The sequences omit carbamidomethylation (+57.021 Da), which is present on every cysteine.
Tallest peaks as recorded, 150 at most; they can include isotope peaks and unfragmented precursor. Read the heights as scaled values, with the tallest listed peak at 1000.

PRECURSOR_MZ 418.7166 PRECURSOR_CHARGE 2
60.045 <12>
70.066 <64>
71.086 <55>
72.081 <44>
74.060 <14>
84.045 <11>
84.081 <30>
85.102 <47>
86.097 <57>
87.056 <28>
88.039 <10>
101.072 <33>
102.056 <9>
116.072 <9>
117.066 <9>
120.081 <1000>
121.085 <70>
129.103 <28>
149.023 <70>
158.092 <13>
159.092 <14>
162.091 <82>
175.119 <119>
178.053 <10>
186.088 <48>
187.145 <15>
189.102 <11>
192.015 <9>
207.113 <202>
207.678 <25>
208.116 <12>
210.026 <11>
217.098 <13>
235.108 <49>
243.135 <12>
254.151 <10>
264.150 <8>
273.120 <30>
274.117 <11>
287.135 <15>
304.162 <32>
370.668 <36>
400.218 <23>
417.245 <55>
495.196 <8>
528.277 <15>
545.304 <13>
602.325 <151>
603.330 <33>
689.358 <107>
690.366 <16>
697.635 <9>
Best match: FSGQIER
How sure: 99%
Elemental formula: C36H57N11O12; Intensity explained: 75%; Bond coverage: 5 of 6; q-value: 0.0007; From protein: Periodic tryptophan protein 1 homolog (PWP1, Q13610); Position in protein: 341-347; Taxon: Homo sapiens
Peaks accounted for: 175.119 y1, 304.162 y2, 545.304 y4, 602.325 y5, 689.358 y6, 235.108 b2, 158.092 y1-NH3, 287.135 y2-NH3, 400.218 y3-NH3, 528.277 y4-NH3, 264.150 y4-H2O 2+, 217.098 b2-H2O, 274.117 b3-H2O, 207.113 a2, 186.088 int GQ, 243.135 int IE, 273.120 int SGQ, 60.045 S immonium, 84.045 E-H2O immonium, 86.097 L/I immonium, 101.072 Q immonium, 102.056 E immonium, 120.081 F immonium, 121.085 F immonium iso1, 208.116 a2 iso1, 603.330 y5 iso1, 690.366 y6 iso1

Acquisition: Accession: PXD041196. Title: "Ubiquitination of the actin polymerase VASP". Species of origin: Homo sapiens. Myc-VASP immunoprecipitated from HEK293 cells, SDS-PAGE band excised, reduced, alkylated, in-gel digested with ArgC or trypsin, C18 desalted; Easy nLC 1200 with PepMap C18, 45 min gradient, Q Exactive HF DDA top15 HCD. The sample: strain: HEK293; material: immunoprecipitated Myc-VASP gel band; genotype: overexpression of Myc-tagged human VASP; treatment: MG-132; dose: 10 µM; time: 1 h; extract: Myc immunoprecipitation. enzyme=trypsin. The mass spectrometer used was Q Exactive HF, with HCD as the fragmentation method.